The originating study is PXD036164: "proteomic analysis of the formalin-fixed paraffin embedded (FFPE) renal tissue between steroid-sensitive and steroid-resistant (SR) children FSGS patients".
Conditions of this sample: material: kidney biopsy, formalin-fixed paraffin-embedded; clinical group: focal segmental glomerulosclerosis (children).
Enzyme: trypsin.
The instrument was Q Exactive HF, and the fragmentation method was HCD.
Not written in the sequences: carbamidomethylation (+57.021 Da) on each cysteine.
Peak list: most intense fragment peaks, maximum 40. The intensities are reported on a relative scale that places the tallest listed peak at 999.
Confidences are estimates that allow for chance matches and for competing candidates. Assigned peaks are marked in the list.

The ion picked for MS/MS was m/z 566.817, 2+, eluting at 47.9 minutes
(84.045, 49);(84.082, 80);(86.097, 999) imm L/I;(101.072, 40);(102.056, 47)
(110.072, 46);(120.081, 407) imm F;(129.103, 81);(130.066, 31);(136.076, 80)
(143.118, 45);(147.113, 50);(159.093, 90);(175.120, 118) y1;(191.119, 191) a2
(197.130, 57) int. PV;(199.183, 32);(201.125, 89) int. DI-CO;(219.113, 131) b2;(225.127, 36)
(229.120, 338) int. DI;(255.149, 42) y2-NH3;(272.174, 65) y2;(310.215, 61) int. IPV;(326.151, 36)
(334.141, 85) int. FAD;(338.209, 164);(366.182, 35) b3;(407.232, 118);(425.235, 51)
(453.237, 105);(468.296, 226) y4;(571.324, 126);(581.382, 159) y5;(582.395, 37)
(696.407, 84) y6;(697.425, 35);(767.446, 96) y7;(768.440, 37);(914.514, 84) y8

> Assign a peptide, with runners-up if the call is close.
AFFADIPVPR
Match confidence: high

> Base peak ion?
The signal at m/z 86.097 corresponds to imm L/I, namely the immonium ion of leucine or isoleucine.

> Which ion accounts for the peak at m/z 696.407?
m/z 696.407 represents y6, namely the last 6 residues (DIPVPR), charge 1+.